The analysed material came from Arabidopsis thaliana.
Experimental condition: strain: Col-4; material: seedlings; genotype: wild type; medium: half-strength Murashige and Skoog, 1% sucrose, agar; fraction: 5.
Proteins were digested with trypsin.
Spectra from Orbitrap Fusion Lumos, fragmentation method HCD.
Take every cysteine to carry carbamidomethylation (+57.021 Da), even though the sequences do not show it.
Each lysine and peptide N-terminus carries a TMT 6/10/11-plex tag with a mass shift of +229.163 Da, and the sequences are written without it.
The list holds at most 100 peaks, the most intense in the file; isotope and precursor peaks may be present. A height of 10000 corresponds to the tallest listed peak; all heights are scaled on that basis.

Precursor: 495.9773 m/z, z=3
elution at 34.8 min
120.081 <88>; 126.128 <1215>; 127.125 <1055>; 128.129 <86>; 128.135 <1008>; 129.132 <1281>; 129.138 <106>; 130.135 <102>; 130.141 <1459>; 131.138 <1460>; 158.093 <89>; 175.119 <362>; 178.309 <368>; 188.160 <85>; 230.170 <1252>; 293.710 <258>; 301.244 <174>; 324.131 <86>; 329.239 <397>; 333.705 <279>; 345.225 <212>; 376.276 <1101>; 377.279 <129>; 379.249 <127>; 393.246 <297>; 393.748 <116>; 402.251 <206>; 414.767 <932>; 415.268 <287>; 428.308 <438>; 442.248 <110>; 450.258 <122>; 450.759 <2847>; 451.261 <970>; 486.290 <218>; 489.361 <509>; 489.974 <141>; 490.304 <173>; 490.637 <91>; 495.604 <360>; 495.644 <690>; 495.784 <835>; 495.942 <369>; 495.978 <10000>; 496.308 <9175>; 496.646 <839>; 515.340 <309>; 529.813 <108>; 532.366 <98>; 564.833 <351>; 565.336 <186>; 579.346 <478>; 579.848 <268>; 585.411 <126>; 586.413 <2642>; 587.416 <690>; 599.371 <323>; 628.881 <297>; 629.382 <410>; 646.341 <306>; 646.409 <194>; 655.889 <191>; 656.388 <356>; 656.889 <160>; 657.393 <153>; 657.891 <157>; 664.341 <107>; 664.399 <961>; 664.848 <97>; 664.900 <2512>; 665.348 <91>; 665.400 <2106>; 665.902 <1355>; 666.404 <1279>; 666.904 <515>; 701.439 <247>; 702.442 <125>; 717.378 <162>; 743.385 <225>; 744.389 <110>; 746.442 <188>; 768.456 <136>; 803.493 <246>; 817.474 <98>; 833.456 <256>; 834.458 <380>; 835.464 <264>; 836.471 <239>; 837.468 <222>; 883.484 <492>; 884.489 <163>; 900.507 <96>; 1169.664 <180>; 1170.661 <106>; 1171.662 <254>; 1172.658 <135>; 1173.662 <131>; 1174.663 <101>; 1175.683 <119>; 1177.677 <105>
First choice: VVSNRDPLK
Chance of being right: 99%
Modifications: only the fixed ones
Mass error: +1.4 ppm
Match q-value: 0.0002
Measured neutral mass: 1484.910 Da
Peaks accounted for: 376.276 -> y1, 489.361 -> y2, 586.413 -> y3, 293.710 -> y3++, 701.439 -> y4, 529.813 -> y7++, 579.346 -> y8++, 329.239 -> b1, 428.308 -> b2, 515.340 -> b3, 629.382 -> b4, 393.246 -> b5++, 900.507 -> b6, 450.759 -> b6++, 768.456 -> b5-NH3, 883.484 -> b6-NH3, 442.248 -> b6-NH3++, 301.244 -> a1, 489.974 -> precursor-H2O+++, 490.304 -> precursor-NH3+++, 495.978 -> precursor+++, 230.170 -> intact tag, 126.128 -> tag reporter, 127.125 -> tag reporter, 128.129 -> tag reporter, 128.135 -> tag reporter, 129.132 -> tag reporter, 129.138 -> tag reporter, 130.135 -> tag reporter, 130.141 -> tag reporter, 131.138 -> tag reporter, 377.279 -> y1 isotope, 393.748 -> b5++ isotope, 451.261 -> b6++ isotope, 490.637 -> precursor-NH3+++ isotope, 496.308 -> precursor+++ isotope, 496.646 -> precursor+++ 2nd isotope, 579.848 -> y8++ isotope, 587.416 -> y3 isotope, 702.442 -> y4 isotope, 884.489 -> b6-NH3 isotope